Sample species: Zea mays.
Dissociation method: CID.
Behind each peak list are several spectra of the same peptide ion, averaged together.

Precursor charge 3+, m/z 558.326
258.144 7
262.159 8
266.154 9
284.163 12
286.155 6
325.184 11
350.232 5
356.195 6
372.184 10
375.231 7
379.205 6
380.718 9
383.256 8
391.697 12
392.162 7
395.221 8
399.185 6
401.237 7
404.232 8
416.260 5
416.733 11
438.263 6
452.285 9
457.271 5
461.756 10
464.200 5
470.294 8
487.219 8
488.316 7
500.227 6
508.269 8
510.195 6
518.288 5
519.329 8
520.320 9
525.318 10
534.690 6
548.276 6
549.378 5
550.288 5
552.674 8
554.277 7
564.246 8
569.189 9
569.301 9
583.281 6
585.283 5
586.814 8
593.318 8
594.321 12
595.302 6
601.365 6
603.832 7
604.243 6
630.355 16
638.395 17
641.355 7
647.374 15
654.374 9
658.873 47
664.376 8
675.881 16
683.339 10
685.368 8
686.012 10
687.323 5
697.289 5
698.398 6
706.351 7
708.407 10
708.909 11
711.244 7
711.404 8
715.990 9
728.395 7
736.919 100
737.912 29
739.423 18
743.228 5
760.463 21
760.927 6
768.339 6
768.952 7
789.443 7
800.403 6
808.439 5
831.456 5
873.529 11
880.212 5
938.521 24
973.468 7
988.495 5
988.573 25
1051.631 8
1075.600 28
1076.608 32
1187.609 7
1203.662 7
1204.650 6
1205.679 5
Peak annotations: 519.329 [y_4], 647.374 [y_5], 760.463 [y_6], 873.529 [y_7], 988.573 [y_8], 1075.600 [y_9], 1203.662 [y_10], 658.873 [y_11^2], 708.407 [y_12^2], 736.919 [y_13^2], 258.144 [b_3], 470.294 [b_5], 685.368 [b_7], 800.403 [b_8], 630.355 [y_5-17], 593.318 [y_10-18^2], 728.395 [y_13-17^2], 452.285 [b_5-18], 383.256 [int(LGVL)], 708.909 [y_12^2 13C], 1076.608 [y_9 13C], 1204.650 [y_10 13C]
Suggested sequence: SLGVLQSDLIQFKPK (prob. 99%)
Modified residues: none | Elemental formula: C77H129N19O22 | Source protein: Polyamine oxidase 1 (MPAO1, O64411) | Order not fixed by the main ion series: S1-L2, F12-K15